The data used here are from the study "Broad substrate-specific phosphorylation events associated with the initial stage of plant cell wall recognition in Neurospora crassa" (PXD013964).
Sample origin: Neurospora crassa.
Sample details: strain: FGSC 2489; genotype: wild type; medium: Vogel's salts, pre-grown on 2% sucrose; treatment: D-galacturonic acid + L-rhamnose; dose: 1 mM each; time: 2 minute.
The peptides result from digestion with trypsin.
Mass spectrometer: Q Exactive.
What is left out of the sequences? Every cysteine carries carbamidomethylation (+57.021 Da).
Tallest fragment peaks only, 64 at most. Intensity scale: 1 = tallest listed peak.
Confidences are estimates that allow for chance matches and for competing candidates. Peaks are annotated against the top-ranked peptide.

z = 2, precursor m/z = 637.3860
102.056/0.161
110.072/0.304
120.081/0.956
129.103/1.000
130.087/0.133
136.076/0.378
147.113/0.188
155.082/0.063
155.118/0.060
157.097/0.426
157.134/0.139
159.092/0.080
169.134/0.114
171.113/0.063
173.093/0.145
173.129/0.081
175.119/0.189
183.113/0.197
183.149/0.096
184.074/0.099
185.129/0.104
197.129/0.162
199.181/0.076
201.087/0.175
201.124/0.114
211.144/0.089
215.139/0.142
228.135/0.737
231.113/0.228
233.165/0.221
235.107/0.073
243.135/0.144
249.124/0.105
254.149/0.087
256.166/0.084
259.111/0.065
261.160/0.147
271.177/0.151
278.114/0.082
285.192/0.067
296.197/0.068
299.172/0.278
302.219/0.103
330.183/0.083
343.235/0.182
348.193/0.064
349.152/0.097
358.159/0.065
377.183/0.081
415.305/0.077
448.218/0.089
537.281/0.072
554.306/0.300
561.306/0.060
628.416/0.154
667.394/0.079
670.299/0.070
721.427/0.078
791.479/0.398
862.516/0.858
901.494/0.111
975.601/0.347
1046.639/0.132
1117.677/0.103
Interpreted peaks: a(2) 129.103 | immonium Y 136.076 | b(2) 157.097 | int. AI-CO 157.134 | int. VA 171.113 | int. AI 185.129 | b(3) 228.135 | int. AY 235.107 | int. AAI 256.166 | a(4) 271.177 | int. YN 278.114 | y(2)-NH3 285.192 | b(4) 299.172 | y(2) 302.219 | int. IAY 348.193 | int. AYN 349.152 | int. YNV 377.183 | y(3) 415.305 | int. AYNV 448.218 | y(5) 628.416 | y(6) 791.479 | y(7) 862.516 | y(8) 975.601 | y(9) 1046.639 | y(10) 1117.677
Peptide candidates:
- GVAAIAYNVLLR(+14.02) [40%]